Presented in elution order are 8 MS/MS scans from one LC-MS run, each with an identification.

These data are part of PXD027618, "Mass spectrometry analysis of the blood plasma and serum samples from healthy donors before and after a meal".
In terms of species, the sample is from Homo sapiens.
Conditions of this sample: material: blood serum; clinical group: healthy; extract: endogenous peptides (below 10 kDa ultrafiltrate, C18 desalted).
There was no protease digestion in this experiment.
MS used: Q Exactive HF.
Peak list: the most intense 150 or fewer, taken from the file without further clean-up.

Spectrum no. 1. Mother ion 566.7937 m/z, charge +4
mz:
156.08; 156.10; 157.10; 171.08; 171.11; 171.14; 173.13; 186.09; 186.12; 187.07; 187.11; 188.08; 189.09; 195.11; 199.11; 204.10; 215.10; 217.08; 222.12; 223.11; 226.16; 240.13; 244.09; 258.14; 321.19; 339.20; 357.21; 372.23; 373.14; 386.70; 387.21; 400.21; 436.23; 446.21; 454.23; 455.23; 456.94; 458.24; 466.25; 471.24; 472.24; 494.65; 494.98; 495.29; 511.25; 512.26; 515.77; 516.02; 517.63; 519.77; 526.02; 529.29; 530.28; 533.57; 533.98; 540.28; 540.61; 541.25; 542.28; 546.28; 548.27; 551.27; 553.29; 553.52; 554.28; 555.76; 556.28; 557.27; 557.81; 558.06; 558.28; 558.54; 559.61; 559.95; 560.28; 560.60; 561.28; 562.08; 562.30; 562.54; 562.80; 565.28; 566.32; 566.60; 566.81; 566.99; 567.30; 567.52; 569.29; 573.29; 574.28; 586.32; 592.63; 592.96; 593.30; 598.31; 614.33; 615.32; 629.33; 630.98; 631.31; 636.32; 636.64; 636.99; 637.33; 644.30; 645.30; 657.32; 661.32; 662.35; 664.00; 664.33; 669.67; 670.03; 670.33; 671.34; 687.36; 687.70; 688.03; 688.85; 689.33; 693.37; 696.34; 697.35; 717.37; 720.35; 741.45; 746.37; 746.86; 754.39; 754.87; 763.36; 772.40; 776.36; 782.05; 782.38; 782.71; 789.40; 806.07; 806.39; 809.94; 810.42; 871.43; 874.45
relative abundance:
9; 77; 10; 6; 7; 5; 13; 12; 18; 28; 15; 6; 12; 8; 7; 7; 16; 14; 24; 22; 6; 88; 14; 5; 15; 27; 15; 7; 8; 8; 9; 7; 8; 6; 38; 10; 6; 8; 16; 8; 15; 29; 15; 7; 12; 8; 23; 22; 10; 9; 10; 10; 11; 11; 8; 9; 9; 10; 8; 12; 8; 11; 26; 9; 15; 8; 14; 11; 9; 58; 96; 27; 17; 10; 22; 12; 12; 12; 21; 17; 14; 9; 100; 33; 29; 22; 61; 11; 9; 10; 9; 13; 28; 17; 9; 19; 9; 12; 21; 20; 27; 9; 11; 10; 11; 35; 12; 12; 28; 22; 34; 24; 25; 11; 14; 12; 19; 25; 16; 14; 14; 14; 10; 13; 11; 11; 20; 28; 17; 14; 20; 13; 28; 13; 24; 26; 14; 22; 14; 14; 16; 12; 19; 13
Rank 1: EKVDVGKDQEFTVKSKGAGGQG
Confidence: 90%
Labelled peaks:
186.09  y2-H2O
187.07  y2-NH3
188.08  y2-NH3 13C
204.10  y2
240.13  b2-H2O
244.09  y3-NH3
258.14  b2
339.20  b3-H2O
357.21  b3
386.70  y9-NH3^2
436.23  b8^2
446.21  y6
454.23  b4-H2O
455.23  b4-H2O 13C
472.24  b4
546.28  y16^3
553.29  b5-H2O
554.28  b5-NH3
555.76  b10-H2O^2
557.27  y7-NH3
560.28  y12-NH3^2
562.30  precursor-H2O^4
562.54  precursor-NH3^4
598.31  y18^3
636.64  y19^3
644.30  y8-NH3
645.30  y8-NH3 13C
661.32  y8
669.67  y20^3
688.85  b12^2
697.35  y14^2
746.37  y15-NH3^2
754.87  y15^2
772.40  y9-NH3
810.42  y16-NH3^2

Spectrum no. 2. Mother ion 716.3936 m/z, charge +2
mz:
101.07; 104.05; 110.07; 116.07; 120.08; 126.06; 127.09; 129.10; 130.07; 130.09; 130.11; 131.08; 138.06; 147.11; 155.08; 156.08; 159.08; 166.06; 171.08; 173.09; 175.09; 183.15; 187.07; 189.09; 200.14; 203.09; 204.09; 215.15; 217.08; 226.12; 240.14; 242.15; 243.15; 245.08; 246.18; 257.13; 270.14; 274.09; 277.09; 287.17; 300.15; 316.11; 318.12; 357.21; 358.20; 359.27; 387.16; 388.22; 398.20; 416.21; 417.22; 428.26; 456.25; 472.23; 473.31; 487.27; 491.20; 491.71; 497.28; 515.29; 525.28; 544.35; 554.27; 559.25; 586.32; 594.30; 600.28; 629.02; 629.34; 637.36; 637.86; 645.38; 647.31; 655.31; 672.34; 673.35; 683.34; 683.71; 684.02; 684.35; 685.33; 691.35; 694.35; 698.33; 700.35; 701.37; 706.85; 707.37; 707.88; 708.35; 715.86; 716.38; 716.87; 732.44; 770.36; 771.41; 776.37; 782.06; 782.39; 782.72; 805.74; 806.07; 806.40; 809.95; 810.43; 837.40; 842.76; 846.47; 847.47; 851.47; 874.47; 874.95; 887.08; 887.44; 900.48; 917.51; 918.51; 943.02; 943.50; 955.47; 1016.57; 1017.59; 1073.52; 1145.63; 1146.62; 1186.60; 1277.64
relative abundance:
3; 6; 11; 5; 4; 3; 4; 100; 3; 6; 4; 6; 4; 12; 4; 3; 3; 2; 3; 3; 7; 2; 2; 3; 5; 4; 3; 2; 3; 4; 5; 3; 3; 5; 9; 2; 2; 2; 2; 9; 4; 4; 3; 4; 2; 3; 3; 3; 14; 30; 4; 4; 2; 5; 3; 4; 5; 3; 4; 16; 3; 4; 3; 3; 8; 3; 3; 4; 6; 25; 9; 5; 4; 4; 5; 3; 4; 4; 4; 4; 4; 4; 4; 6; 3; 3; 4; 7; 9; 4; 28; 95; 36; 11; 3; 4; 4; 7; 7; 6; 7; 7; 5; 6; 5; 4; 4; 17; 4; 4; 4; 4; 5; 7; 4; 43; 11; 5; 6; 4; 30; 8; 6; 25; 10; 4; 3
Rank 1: SAKEVANSTANLVK
Confidence: 99%
Labelled peaks:
129.10  y1-H2O
130.09  y1-NH3
130.11  y1-H2O 13C
131.08  a2
147.11  y1
155.08  internal TA-H2O
159.08  b2
171.08  internal ST-H2O
173.09  internal TA
189.09  internal ST
200.14  internal AK
246.18  y2
270.14  b3-NH3
287.17  b3
357.21  internal KEV
358.20  y7-NH3^2
359.27  y3
398.20  b4-H2O
416.21  b4
417.22  b4 13C
428.26  internal AKEV
473.31  y4
497.28  b5-H2O
515.29  b5
544.35  y5
586.32  b6
637.36  y12^2
637.86  y12^2 13C
645.38  y6
683.34  b7-NH3
684.35  b7-NH3 13C
700.35  b7
707.88  precursor-NH3^2
770.36  b8-NH3
846.47  y8
900.48  y9-NH3
917.51  y9
918.51  y9 13C
1016.57  y10
1073.52  b11
1145.63  y11
1146.62  y11 13C
1186.60  b12

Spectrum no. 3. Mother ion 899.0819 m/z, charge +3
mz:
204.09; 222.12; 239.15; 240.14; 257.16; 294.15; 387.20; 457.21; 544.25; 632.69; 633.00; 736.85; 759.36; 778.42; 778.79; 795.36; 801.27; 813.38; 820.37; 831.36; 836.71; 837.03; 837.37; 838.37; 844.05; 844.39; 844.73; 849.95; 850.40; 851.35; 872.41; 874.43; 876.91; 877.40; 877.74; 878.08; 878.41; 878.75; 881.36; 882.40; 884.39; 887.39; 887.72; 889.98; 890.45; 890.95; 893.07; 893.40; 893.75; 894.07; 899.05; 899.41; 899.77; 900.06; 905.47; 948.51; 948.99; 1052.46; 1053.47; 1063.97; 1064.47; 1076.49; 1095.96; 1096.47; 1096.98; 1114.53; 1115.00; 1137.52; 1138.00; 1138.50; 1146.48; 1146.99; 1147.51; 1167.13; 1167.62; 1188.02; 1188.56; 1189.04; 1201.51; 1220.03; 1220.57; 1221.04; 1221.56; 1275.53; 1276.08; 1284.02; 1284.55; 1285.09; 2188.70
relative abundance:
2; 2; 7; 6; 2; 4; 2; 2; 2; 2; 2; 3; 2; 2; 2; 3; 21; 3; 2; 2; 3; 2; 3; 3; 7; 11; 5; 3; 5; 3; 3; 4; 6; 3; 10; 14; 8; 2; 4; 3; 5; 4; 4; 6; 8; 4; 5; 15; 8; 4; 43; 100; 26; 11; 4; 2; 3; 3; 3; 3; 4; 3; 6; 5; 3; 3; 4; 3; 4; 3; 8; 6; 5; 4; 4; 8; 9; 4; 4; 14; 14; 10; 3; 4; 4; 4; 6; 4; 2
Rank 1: KQFTSSTSYNRGDSTFESKSYKM(ox)
Confidence: 90%
Labelled peaks:
239.15  b2-H2O
240.14  b2-NH3
257.16  b2
294.15  y2
387.20  b3-NH3
457.21  y3
544.25  y4
736.85  b13^2
759.36  y6
850.40  b8-NH3
877.74  precursor-CH4SO^3
878.08  precursor-CH4SO^3 13C
878.41  precursor-CH4SO^3 13C2
878.75  precursor-CH4SO^3 13C3
893.07  precursor-H2O^3
893.40  precursor-NH3^3
893.75  precursor-NH3^3 13C
1052.46  y18^2
1076.49  b19^2
1137.52  y20-H2O^2
1138.00  y20-NH3^2
1138.50  y20-NH3^2 13C
1146.48  y20^2
1220.03  y21^2

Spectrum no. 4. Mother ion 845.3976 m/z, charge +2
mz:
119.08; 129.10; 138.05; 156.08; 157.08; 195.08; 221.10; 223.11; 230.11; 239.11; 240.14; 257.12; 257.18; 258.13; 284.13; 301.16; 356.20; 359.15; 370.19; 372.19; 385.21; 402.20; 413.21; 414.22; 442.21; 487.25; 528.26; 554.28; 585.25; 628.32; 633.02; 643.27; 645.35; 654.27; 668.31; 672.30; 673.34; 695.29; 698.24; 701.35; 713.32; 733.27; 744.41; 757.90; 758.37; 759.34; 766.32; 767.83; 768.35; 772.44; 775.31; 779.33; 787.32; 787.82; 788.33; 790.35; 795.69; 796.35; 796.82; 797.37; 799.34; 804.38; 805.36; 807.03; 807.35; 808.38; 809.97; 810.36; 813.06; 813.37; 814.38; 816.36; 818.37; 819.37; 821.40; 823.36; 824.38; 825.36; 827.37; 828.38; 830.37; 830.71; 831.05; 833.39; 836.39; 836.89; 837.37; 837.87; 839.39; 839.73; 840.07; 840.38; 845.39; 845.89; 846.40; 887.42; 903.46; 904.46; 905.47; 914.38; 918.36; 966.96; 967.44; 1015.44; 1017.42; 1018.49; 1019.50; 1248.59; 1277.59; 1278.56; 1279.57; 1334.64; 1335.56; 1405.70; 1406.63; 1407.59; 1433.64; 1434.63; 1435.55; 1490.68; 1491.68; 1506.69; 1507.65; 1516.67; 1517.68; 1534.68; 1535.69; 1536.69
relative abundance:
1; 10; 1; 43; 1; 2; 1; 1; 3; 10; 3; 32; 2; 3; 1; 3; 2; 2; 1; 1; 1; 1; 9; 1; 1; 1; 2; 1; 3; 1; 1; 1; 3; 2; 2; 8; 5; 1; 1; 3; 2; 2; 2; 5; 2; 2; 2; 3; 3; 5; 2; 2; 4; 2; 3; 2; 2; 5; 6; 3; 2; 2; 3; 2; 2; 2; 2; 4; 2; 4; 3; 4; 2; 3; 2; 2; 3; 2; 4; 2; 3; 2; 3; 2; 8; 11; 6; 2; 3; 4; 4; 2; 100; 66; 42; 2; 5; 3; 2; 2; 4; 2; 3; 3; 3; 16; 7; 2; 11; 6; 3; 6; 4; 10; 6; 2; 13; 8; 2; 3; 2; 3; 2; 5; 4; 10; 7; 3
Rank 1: SGRTTGIVMDSGDGVTH
Confidence: 99%
Labelled peaks:
156.08  y1
157.08  y1 13C
239.11  y2-H2O
257.12  y2
258.13  y2 13C
284.13  b3-NH3
301.16  b3
356.20  y3
413.21  y4
414.22  y4 13C
585.25  y6
654.27  y7-H2O
672.30  y7
759.34  b16-NH3^2
772.44  b8
787.32  y8
788.33  y8 13C
836.39  precursor-H2O^2
836.89  precursor-NH3^2
845.39  precursor^2
845.89  precursor^2 13C
903.46  b9
904.46  b9 13C
905.47  b9 13C2
918.36  y9
1017.42  y10
1018.49  b10
1019.50  b10 13C
1277.59  b13
1433.64  b15
1434.63  b15 13C

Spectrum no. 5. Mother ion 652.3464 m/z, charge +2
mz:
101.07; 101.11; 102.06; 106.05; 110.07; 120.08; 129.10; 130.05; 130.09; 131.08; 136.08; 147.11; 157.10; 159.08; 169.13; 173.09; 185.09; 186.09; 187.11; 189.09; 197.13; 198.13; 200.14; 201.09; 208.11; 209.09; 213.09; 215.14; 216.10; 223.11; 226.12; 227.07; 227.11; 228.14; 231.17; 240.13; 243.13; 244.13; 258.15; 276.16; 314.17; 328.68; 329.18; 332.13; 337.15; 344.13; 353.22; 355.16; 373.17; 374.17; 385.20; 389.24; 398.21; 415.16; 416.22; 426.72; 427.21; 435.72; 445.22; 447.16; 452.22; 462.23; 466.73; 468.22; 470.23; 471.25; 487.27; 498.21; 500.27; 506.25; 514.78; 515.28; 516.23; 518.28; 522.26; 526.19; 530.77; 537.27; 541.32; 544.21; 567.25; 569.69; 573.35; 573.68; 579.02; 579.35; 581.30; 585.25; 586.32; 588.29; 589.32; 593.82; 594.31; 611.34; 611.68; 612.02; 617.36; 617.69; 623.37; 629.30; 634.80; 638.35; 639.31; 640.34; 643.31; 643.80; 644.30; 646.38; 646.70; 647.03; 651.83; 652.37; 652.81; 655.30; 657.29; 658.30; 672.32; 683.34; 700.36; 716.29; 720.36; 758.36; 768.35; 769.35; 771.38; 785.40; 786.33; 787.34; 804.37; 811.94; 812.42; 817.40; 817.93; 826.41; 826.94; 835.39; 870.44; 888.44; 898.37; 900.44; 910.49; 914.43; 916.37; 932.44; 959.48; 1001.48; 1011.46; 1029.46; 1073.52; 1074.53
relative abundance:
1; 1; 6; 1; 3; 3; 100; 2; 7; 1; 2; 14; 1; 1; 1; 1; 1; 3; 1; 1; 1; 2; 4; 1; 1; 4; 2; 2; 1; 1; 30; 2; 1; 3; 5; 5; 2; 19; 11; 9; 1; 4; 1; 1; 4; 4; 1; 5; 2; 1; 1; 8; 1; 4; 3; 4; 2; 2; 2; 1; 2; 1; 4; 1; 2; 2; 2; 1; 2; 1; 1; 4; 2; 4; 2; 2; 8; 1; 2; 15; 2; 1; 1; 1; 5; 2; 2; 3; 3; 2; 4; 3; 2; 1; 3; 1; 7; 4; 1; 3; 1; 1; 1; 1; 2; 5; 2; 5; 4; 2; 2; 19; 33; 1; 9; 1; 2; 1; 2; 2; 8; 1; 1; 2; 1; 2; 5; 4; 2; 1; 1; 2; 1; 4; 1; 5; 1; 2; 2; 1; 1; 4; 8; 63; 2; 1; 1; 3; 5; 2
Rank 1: SAKEVANSTANLV
Confidence: 90%
Labelled peaks:
101.11  Imm-K
102.06  Imm-E
131.08  a2
159.08  b2
231.17  y2
398.21  b4-H2O
416.22  b4
435.72  b9-H2O^2
500.27  y5-NH3
515.28  b5
586.32  b6
683.34  b7-NH3
870.44  b9-H2O
888.44  b9
959.48  b10
1073.52  b11
1074.53  b11 13C

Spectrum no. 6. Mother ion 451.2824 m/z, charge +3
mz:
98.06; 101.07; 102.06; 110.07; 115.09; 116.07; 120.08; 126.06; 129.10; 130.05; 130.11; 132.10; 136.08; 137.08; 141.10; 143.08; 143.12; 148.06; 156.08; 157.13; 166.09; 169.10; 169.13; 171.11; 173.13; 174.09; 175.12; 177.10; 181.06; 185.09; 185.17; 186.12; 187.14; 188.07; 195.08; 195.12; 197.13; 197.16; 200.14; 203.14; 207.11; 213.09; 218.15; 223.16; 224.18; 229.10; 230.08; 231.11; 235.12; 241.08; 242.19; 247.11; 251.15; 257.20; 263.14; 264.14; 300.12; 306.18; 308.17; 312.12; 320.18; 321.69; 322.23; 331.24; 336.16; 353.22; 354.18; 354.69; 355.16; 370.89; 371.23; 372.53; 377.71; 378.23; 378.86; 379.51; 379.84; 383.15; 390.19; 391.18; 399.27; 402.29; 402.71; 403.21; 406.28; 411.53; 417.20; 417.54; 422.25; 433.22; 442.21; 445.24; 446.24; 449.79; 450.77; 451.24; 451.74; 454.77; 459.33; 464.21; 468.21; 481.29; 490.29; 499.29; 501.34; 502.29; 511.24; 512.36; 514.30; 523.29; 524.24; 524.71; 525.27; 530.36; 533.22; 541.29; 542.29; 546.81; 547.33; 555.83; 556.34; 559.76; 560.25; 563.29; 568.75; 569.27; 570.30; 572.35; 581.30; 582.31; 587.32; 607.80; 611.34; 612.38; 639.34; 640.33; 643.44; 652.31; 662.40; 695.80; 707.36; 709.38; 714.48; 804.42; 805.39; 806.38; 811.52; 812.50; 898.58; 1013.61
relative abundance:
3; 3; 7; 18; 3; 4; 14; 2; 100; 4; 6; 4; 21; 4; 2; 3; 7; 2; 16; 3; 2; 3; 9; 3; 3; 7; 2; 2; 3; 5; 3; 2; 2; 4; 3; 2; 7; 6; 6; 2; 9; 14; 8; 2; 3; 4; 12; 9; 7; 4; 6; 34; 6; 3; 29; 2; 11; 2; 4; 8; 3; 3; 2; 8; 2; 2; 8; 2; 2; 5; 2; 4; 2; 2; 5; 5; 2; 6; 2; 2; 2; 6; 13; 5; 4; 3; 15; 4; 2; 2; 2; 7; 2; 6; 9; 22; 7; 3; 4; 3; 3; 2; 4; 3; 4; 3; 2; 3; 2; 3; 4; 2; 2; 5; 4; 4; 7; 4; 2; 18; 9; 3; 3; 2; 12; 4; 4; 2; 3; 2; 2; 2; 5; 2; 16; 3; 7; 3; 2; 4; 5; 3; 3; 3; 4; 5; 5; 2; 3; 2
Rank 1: KLPDSPALAKKAL
Confidence: 90%
Labelled peaks:
132.10  y1
203.14  y2
224.18  b2-H2O
242.19  b2
322.23  y6^2
331.24  y3
370.89  y11^3
406.28  y8^2
459.33  y4
523.29  b5-H2O
530.36  y5
541.29  b5
555.83  y11^2
612.38  y12^2
643.44  y6
709.38  b7
714.48  y7
811.52  y8
898.58  y9
1013.61  y10

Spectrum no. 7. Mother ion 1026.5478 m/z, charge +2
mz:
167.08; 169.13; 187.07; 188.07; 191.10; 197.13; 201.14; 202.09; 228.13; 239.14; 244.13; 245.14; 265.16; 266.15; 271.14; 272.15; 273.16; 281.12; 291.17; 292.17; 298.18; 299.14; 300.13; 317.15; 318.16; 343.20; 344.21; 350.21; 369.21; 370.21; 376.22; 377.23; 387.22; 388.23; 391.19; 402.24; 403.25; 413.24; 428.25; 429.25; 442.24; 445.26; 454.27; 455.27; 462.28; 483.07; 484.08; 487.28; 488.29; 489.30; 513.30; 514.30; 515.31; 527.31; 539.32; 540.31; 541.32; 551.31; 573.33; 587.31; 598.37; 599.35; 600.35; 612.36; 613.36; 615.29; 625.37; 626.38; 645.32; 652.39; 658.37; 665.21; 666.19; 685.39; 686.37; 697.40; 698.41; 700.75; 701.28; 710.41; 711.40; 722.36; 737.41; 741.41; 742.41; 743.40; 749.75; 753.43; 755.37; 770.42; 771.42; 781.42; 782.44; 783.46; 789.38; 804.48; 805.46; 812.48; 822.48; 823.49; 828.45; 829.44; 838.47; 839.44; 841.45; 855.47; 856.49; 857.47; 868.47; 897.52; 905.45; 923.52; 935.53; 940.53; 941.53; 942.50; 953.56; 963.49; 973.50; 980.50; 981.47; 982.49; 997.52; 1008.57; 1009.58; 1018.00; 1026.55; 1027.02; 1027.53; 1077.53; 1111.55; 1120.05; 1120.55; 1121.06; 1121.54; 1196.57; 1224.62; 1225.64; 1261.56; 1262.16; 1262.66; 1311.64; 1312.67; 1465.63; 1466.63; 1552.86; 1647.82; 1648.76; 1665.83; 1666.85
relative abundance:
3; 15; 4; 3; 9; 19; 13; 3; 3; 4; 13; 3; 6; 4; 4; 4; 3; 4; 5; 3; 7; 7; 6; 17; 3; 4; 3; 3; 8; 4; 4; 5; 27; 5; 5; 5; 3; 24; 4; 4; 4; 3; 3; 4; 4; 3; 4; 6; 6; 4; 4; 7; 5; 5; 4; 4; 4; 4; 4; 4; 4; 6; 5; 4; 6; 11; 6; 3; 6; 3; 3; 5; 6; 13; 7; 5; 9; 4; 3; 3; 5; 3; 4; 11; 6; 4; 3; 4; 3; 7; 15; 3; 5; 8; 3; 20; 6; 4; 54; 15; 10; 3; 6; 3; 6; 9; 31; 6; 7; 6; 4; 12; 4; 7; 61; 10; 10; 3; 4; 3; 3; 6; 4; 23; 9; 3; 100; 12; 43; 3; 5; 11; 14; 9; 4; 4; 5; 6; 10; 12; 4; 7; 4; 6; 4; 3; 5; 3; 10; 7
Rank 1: VQKISEPEAEISPGSLPVTA
Confidence: 90%
Labelled peaks:
191.10  y2
228.13  b2
298.18  internal ISP
369.21  y4-H2O
370.21  y4-H2O 13C
387.22  y4
388.23  y4 13C
539.32  b5-NH3
685.39  b6
741.41  y8
742.41  y8 13C
782.44  b7
828.45  y9
923.52  y10-H2O
941.53  y10
973.50  b19-NH3^2
1026.55  precursor^2
1111.55  b10
1224.62  b11
1225.64  b11 13C

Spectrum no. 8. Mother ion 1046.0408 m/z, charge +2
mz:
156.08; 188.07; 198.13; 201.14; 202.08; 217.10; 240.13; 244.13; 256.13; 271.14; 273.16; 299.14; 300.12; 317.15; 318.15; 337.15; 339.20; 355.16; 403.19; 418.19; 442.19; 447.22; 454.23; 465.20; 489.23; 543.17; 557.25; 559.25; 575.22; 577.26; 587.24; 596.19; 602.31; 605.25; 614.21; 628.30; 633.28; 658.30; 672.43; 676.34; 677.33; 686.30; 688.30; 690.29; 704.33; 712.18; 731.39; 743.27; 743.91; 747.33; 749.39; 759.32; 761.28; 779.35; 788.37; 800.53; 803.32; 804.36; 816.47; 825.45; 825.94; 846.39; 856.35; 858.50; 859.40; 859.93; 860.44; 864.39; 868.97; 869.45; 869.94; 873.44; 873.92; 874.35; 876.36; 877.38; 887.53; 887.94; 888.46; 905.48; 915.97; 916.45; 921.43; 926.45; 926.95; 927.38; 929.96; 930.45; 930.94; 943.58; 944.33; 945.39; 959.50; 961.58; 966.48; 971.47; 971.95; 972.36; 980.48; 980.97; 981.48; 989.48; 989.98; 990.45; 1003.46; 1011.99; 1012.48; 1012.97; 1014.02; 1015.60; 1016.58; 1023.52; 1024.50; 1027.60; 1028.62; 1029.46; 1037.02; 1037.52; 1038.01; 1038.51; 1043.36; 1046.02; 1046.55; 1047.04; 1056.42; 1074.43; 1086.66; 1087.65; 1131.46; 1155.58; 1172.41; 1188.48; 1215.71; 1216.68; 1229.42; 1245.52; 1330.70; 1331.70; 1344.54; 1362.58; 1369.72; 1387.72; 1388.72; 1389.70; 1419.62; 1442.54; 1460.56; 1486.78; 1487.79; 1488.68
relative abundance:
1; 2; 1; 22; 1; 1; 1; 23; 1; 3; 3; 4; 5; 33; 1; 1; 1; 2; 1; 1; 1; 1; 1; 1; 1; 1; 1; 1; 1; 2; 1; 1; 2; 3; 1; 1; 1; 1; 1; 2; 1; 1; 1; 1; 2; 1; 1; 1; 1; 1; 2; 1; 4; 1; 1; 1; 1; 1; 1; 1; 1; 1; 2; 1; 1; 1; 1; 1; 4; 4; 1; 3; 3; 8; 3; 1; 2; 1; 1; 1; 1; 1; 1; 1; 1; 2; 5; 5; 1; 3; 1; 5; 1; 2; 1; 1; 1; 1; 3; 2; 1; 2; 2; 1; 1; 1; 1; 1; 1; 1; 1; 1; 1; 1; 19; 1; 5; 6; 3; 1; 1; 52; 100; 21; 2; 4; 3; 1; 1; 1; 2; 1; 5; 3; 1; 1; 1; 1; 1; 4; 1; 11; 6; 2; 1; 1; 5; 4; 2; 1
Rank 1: (pyro)-QKDSYVGDEAQSKRGILTL
Confidence: 99%
Labelled peaks:
240.13  b2
337.15  b3-H2O
355.16  b3
442.19  b4
577.26  a5
587.24  b5-H2O
605.25  b5
672.43  y6
686.30  b6-H2O
704.33  b6
743.91  y14^2
779.35  b14-H2O^2
788.37  b14^2
800.53  y7
825.45  y15^2
868.97  y16^2
873.44  b16^2
876.36  b8
929.96  b17^2
930.45  b17^2 13C
971.47  b18-H2O^2
980.48  b18^2
980.97  b18^2 13C
981.48  b18^2 13C2
1037.02  precursor-H2O^2
1037.52  precursor-H2O^2 13C
1038.01  precursor-H2O^2 13C2
1038.51  precursor-H2O^2 13C3
1086.66  y10
1215.71  y11
1369.72  y13-H2O
1419.62  b13